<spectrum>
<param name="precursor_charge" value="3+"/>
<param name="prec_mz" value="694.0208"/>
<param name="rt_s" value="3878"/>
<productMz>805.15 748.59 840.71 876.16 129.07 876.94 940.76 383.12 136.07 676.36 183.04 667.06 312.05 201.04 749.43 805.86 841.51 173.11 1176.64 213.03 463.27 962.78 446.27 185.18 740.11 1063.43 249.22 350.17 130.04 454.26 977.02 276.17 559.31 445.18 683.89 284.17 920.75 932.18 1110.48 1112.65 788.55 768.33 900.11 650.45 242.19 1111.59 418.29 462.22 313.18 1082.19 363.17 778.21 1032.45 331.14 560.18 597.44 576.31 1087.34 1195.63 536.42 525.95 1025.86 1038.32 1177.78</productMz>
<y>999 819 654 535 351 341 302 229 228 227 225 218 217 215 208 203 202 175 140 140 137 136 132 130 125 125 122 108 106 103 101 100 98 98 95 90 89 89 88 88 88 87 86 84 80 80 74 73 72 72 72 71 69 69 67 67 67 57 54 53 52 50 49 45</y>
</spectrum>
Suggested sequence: EAEAAIYNQQLFEELRR
Conf.: 90%
Modified residues: none; Formula: C91H142N26O30; Mass error: +1.0 ppm; Intensity explained: 38%; Source protein: Pyruvate kinase (pklr.S, A0A1L8F5D2); Protein positions: 384-400; Organism: Xenopus laevis; Observed mass: 2079.041 Da; Residues the ladder does not order: E1-A2, I6-Y7, N8-Q10, L11-R17
Peak labels: 805.15 y12^2+, 748.59 b7 or y11^2+, 840.71 y13^2+, 876.16 y14^2+, 940.76 y15^2+, 136.07 Imm-Y, 667.06 y10^2+, 962.78 y7, 445.18 y10^3+

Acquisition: Origin (species): Xenopus laevis. The sample: material: egg extract; extract: biotinylated H3.3 N-terminal tail peptide pull-down, streptavidin beads. Digestion protease: trypsin. Acquired on Orbitrap Fusion with HCD. Fragment tolerance: 0.5 m/z.